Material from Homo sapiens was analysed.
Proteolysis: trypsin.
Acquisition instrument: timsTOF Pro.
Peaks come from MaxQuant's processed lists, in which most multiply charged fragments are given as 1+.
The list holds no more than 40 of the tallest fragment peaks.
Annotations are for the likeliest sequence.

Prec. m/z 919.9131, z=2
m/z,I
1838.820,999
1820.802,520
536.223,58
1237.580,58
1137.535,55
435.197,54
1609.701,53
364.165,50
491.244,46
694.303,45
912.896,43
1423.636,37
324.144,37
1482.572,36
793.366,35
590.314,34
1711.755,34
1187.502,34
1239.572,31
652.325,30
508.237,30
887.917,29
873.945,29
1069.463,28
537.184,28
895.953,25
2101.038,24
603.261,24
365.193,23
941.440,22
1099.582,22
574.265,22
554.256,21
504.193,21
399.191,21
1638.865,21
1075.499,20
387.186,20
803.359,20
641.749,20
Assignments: 364.165 y3 | 435.197 y4 | 694.303 y6 | 793.366 y7 | 1187.502 y10 | 1423.636 y12 | 1609.701 y13 | 652.325 b5 | 536.223 b4-NH3 | 1838.820 parent
Putative IDs:
#1 QTWHVSC[+57.0215]FVC[+57.0215]VAC[+57.0215]GK (probable)
Elemental formula: C79H119N23O22S3; Calculated mass: 1837.8062 Da; Error: +3.0 ppm; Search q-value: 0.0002; Protein: PDZ and LIM domain protein 5 (PDLIM5, Q96HC4); Organism: Homo sapiens; Observed mass: 1837.812 Da